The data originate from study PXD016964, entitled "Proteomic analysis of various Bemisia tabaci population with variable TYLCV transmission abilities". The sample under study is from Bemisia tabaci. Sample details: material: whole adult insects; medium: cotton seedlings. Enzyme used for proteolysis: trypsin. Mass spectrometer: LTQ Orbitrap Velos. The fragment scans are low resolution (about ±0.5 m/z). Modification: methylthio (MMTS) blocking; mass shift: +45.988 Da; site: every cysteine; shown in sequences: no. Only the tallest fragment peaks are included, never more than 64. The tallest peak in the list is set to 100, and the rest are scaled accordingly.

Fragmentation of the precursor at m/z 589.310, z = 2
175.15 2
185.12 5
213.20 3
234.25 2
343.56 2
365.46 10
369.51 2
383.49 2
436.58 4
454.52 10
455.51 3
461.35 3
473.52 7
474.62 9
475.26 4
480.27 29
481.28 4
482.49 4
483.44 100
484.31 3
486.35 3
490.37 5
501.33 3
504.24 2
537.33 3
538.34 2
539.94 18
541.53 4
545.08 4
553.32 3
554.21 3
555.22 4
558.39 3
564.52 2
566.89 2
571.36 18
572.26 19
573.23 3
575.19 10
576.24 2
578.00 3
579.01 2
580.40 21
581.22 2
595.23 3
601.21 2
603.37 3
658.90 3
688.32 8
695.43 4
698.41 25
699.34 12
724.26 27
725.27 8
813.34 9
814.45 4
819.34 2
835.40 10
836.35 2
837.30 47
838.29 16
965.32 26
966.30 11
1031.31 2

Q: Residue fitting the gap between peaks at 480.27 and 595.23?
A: The step is 114.96; aspartate (D) has residue mass 115.03 and matches it.

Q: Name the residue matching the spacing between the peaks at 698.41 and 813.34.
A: Observed 114.93, residue mass 115.03, matched to aspartate (D).

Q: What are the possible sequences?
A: VIKLEDDMSK
Confidence: very high, 99%
Alternative assignments: none close

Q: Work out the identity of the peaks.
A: [(185.12, "a2"), (213.20, "b2"), (234.25, "y2"), (365.46, "y3"), (454.52, "b4"), (455.51, "b4 iso1"), (480.27, "y4"), (481.28, "y4 iso1"), (483.44, "y8^2+"), (539.94, "y9^2+"), (580.40, "parent-18^2+"), (595.23, "y5"), (698.41, "b6"), (699.34, "b6 iso1"), (724.26, "y6"), (725.27, "y6 iso1"), (813.34, "b7"), (814.45, "b7 iso1"), (819.34, "y7-18"), (837.30, "y7"), (838.29, "y7 iso1"), (965.32, "y8"), (966.30, "y8 iso1")]

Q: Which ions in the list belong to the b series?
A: b2, b4, b6 and b7.

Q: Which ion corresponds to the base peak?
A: m/z 483.44, ion y8^2+, the last 8 residues (KLEDDMSK), charge 2+.

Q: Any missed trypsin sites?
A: After K3; 1 in total.

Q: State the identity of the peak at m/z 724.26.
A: m/z 724.26 is labelled y6, which refers to the last 6 residues (EDDMSK), charge 1+.